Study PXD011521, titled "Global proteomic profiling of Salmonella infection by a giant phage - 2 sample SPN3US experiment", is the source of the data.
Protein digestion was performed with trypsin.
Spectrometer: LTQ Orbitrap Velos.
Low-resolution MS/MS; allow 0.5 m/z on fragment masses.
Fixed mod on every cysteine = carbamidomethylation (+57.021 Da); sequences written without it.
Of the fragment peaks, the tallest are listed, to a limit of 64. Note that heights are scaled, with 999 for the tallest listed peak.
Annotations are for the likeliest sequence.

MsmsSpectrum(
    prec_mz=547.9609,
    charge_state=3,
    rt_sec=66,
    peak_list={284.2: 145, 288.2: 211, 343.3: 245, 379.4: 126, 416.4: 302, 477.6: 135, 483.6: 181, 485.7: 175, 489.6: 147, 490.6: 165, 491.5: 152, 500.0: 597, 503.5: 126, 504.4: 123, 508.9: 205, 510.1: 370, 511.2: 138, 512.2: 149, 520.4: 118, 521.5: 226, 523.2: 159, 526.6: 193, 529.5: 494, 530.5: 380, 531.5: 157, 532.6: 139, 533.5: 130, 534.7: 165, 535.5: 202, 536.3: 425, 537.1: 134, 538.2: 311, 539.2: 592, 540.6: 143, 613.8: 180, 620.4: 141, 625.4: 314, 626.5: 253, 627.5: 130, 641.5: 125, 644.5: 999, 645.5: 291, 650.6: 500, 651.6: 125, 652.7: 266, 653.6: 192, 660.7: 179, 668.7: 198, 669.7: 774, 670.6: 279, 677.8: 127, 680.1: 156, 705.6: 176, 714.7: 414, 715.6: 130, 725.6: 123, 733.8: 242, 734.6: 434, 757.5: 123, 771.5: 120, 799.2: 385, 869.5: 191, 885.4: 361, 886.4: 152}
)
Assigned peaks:
288.2	y2
416.4	y3
529.5	y4
644.5	y5
757.5	y6
379.4	y6++
508.9	y9++
650.6	y12++
714.7	y13++
343.3	b3
885.4	b9
500.0	b10++
734.6	b14++
645.5	y5 M+1
886.4	b9 M+1
Interpretation: TLQPVSGSDIDLQLR (prob. 99%)
Calculated mass: 1640.8733 Da
Share of listed intensity explained: 35%
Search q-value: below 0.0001
Measured neutral mass: 1640.861 Da
Order not shown by the fragments: T1-L2, P4-S6, G7-D9